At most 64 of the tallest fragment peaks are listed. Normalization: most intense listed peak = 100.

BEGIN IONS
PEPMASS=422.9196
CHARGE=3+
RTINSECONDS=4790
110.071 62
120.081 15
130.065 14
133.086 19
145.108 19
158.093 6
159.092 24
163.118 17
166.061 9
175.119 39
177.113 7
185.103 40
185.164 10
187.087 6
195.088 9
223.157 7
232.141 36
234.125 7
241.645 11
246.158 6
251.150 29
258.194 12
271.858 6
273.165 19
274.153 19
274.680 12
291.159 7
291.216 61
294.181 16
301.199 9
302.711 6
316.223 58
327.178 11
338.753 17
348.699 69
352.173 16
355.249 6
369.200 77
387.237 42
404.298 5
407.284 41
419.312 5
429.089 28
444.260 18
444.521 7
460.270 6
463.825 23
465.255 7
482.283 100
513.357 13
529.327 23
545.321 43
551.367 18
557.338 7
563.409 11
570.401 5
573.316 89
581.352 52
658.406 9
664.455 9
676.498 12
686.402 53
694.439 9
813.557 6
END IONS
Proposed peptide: (+144.10)-ELWLVIHGR
How sure: very strong
Modified residues: an iTRAQ 4-plex tag on the N-terminus | Mass error: +0.3 ppm | Matched intensity: 55% | Bond coverage: 8 of 8 | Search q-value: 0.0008 | From protein: Cytochrome b5 type B (CYB5B, O43169) | Residues: 40-48 | Precursor neutral mass: 1265.737 Da | Order not shown by the fragments: none
Fragment matches:
110.071 → imm(H)
145.108 → intact tag
158.093 → y1-17
159.092 → imm(W)
175.119 → y1
185.103 → y3^2+
195.088 → internal HG
223.157 → internal IH-28
232.141 → y2
241.645 → y4^2+
246.158 → a1
251.150 → internal IH
274.153 → b1
352.173 → y3-17
369.200 → y3
387.237 → b2
465.255 → y4-17
482.283 → y4
545.321 → a3
573.316 → b3
581.352 → y5
658.406 → a4
686.402 → b4
694.439 → y6

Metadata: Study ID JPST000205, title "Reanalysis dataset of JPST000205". Organism of origin: Homo sapiens. Conditions of this sample: strain: HCT116; material: cells; health: colorectal cancer; itraq mix: metastatic clone (116, 117) vs non-metastatic parent clone (114, 115). Proteins were proteolysed with trypsin. Which instrument? LTQ Orbitrap Velos.